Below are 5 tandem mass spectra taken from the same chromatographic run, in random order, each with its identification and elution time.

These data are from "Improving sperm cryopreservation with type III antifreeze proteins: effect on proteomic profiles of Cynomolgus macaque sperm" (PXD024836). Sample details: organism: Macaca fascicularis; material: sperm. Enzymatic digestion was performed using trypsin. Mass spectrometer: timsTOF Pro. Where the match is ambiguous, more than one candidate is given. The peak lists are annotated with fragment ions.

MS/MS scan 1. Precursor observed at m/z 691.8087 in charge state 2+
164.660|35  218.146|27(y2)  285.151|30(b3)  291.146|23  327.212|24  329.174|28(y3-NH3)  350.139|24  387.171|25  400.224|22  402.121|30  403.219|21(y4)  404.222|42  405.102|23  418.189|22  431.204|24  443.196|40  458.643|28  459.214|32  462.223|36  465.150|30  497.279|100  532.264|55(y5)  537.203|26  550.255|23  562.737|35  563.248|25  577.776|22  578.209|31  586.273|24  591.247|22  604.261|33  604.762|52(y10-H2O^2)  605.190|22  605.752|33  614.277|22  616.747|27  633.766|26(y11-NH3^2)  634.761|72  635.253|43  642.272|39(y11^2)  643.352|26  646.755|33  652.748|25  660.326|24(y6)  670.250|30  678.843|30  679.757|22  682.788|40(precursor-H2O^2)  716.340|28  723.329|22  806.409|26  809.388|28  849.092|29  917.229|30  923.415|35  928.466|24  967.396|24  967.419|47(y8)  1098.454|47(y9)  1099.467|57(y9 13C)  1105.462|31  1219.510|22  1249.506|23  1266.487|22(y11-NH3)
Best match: VGQMC(cam)FQEGQAK (confidence 0.99)
tR = 13.2 min

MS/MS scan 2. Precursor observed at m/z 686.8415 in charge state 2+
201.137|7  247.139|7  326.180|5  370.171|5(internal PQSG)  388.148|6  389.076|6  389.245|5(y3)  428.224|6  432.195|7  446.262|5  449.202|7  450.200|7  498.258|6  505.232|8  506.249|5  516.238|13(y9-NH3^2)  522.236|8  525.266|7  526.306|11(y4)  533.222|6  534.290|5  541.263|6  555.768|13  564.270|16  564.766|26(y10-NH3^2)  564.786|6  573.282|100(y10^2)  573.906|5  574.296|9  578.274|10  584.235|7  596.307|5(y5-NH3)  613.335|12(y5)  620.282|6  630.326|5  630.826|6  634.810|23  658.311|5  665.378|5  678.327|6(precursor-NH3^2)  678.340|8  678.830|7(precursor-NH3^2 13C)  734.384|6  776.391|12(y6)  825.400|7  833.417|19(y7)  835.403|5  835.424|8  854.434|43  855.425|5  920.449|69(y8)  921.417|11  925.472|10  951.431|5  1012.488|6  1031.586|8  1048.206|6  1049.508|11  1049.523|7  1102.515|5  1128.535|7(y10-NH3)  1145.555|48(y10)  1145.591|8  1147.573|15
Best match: NLPQSGYSHLTR (confidence 0.99)
tR = 10.8 min

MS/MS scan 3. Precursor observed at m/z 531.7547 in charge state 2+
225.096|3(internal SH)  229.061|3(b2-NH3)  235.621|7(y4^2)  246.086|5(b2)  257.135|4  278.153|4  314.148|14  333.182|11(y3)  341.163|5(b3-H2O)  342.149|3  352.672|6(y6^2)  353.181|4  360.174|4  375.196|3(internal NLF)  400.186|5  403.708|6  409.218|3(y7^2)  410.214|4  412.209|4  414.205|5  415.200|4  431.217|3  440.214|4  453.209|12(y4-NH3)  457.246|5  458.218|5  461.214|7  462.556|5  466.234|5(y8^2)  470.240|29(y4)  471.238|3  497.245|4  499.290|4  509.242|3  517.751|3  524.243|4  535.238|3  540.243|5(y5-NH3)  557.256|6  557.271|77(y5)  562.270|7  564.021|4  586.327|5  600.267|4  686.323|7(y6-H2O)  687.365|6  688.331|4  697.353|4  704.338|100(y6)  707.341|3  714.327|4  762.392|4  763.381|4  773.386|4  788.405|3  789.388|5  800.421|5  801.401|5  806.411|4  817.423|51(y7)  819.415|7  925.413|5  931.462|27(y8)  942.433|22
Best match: MNLFSHGTR (confidence 0.99)
tR = 10.9 min

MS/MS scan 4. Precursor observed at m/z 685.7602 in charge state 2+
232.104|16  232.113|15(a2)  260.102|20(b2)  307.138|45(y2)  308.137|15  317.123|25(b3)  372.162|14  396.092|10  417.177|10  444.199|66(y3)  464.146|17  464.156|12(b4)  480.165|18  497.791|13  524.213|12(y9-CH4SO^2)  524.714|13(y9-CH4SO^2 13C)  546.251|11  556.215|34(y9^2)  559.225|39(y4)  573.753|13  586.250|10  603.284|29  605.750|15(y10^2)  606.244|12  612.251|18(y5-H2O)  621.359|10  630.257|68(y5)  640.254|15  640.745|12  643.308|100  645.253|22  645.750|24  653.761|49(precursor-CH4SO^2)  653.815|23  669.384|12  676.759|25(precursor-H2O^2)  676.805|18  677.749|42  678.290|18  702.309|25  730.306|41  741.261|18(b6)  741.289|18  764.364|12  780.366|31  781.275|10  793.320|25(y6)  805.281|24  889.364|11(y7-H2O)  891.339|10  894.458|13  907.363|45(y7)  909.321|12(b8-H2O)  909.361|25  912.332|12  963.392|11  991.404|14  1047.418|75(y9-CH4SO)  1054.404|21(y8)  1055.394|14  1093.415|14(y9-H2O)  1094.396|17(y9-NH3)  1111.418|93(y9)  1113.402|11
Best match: C(cam)VGM(ox)NYADHC(cam)K (confidence 0.99)
tR = 7.7 min

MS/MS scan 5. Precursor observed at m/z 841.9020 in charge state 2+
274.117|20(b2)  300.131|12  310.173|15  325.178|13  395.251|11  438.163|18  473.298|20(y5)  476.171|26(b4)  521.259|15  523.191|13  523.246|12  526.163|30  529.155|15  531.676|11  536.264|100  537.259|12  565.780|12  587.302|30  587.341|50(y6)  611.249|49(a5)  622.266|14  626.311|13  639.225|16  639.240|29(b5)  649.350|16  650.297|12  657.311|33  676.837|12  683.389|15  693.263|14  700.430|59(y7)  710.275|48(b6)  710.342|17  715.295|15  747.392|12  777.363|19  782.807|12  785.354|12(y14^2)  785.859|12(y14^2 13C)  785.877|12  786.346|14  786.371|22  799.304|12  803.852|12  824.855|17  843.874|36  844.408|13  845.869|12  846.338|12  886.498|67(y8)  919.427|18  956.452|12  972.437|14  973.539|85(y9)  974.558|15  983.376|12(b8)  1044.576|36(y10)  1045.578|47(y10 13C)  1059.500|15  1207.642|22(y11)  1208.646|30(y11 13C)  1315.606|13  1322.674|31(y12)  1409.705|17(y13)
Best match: LC(cam)SDYASWINGAVVK (confidence 0.99)
tR = 53.5 min